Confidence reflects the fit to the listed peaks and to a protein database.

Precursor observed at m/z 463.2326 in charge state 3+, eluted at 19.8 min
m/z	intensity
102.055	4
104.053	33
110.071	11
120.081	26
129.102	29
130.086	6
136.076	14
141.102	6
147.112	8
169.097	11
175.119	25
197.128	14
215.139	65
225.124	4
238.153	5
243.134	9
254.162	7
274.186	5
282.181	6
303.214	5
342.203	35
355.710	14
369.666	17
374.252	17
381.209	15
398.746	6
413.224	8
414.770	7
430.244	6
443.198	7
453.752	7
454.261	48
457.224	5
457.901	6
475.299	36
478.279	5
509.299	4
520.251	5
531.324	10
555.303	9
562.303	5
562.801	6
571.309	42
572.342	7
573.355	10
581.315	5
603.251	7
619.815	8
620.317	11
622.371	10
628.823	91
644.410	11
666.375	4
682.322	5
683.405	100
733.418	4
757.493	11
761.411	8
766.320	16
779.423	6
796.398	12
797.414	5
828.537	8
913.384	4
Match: MDAREYFTAKR
Confidence: very strong, 99%
Modifications: none; Molecular formula: C60H94N18O18S; Theoretical neutral mass: 1386.6714 Da; Backbone bonds with an ion: 8 of 10; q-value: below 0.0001; Protein match: Cobyric acid synthase (cobQ, B2UM57); Residues: 465-475; Precursor neutral mass: 1386.676 Da; Residues the ladder does not order: A3-E5
Annotation:
102.055	4	imm(E)
104.053	33	imm(M)
110.071	11	?
120.081	26	imm(F)
129.102	29	?
130.086	6	?
136.076	14	imm(Y)
141.102	6	?
147.112	8	?
169.097	11	?
175.119	25	y1
197.128	14	?
215.139	65	?
225.124	4	?
238.153	5	y4^2
243.134	9	?
254.162	7	?
274.186	5	?
282.181	6	?
303.214	5	y2
342.203	35	?
355.710	14	?
369.666	17	?
374.252	17	y3
381.209	15	y9^3
398.746	6	?
413.224	8	?
414.770	7	?
430.244	6	?
443.198	7	?
453.752	7	?
454.261	48	?
457.224	5	parent-H2O^3
457.901	6	?
475.299	36	y4
478.279	5	?
509.299	4	?
520.251	5	internal AREY
531.324	10	?
555.303	9	?
562.303	5	y9-H2O^2
562.801	6	y9-NH3^2
571.309	42	y9^2
572.342	7	?
573.355	10	?
581.315	5	?
603.251	7	b5
619.815	8	y10-H2O^2
620.317	11	y10-NH3^2
622.371	10	y5
628.823	91	y10^2
644.410	11	?
666.375	4	?
682.322	5	?
683.405	100	?
733.418	4	?
757.493	11	?
761.411	8	?
766.320	16	b6
779.423	6	?
796.398	12	?
797.414	5	?
828.537	8	?
913.384	4	b7

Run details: The sample analysed here came from Akkermansia muciniphila ATCC BAA-835. Recorded for this sample: strain: MucT (ATCC BAA-835); material: cells; medium: basal medium; treatment: vehicle control; time: 12 h. Protease: trypsin. Instrument = Orbitrap Exploris 480; fragmentation = HCD.